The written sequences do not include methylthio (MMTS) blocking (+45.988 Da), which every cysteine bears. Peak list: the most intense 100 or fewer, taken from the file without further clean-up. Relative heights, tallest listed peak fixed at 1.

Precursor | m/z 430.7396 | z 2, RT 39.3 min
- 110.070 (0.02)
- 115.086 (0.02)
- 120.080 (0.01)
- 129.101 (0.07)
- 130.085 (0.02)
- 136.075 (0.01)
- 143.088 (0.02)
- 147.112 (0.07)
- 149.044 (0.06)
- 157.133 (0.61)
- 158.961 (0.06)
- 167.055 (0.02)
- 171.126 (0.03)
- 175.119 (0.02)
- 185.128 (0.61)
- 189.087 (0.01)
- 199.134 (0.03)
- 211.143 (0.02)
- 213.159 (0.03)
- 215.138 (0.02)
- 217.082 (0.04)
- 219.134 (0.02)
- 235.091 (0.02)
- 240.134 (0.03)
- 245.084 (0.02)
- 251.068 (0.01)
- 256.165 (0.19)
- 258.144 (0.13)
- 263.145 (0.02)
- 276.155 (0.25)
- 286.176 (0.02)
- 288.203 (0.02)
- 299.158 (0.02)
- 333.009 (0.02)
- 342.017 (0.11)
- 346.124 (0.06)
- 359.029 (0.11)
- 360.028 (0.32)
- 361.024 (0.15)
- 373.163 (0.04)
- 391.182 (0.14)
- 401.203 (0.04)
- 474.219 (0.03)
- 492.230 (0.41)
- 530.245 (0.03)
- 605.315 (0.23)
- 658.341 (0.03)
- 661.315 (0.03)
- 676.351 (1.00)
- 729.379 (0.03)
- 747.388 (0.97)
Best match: IAAITDEK
Conf.: very strong, 99%
Modifications: none
Monoisotopic mass: 859.4651 Da
Share of listed intensity explained: 79%
Bonds covered: 7 of 7
From protein: F-BAR domain-containing protein (HPBE_LOCUS9834, A0A3P7ZEG5)
Organism: Heligmosomoides polygyrus
Labelled peaks: 147.112: y_1, 276.155: y_2, 391.182: y_3, 492.230: y_4, 605.315: y_5, 676.351: y_6, 747.388: y_7, 185.128: b_2, 256.165: b_3, 129.101: y_1-18, 130.085: y_1-17, 258.144: y_2-18, 474.219: y_4-18, 658.341: y_6-18, 729.379: y_7-18, 157.133: a_2, 189.087: int(TD-28), 215.138: int(IT), 217.082: int(TD), 286.176: int(AIT), 346.124: int(TDE), 401.203: int(AITD)

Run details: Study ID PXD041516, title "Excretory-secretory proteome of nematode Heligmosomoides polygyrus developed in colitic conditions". Species of origin: Heligmosomoides polygyrus bakeri. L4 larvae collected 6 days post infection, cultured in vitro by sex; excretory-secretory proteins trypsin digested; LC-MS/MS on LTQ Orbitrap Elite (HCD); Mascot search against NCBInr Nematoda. Experimental condition: material: excretory-secretory products; time: L4 stage (6 days post infection). Digested with trypsin. Instrument: LTQ Orbitrap Elite.